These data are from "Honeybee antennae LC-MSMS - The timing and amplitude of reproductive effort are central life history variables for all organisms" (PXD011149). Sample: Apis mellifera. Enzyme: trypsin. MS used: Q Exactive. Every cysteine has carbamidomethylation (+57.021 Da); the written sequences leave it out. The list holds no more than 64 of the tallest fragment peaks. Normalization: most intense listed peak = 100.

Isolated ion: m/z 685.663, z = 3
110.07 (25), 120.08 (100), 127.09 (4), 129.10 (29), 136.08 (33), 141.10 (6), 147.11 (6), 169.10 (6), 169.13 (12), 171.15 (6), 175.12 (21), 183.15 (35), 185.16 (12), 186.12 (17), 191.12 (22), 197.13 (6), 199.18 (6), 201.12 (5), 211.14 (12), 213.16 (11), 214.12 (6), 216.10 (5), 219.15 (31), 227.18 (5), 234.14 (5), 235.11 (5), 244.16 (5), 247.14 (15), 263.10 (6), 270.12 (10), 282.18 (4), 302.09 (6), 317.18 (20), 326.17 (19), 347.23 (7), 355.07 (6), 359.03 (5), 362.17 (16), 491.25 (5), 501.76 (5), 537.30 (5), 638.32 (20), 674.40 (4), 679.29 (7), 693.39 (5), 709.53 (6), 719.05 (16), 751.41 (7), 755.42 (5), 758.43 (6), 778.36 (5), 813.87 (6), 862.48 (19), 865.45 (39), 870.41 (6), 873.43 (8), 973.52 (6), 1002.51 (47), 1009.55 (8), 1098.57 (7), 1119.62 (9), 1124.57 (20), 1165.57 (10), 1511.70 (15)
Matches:
1) AFPLDMSQYHNLFNTTR (firm, 99%)
Modifications: none
Share of listed intensity explained: 51%
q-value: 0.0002
Protein: Carnitine O-palmitoyltransferase 2, mitochondrial (LOC411473, A0A7M7R5J0)
Protein's organism: Apis mellifera
Neutral mass: 2053.967 Da
Stretches of unproven order: A1-P3, M6-Q8, N14-T16
Fragment matches:
110.07	imm(H)
120.08	imm(F)
136.08	imm(Y)
175.12	y1
183.15	internal PL-CO
191.12	a2
211.14	internal PL
216.10	internal SQ
326.17	internal PLD
491.25	y4
501.76	y8^2+
638.32	y5
751.41	y6
813.87	y13^2+
865.45	y7
870.41	y14^2+
1002.51	y8
1165.57	y9
1511.70	y12
Likely also present: VFDFSTLDVISK, 2+, precursor 685.86. Ions: y1 147.11, y2 234.14, b2 247.14, y3 347.23, b3 362.17, y6 674.40, y8 862.48, y9 1009.55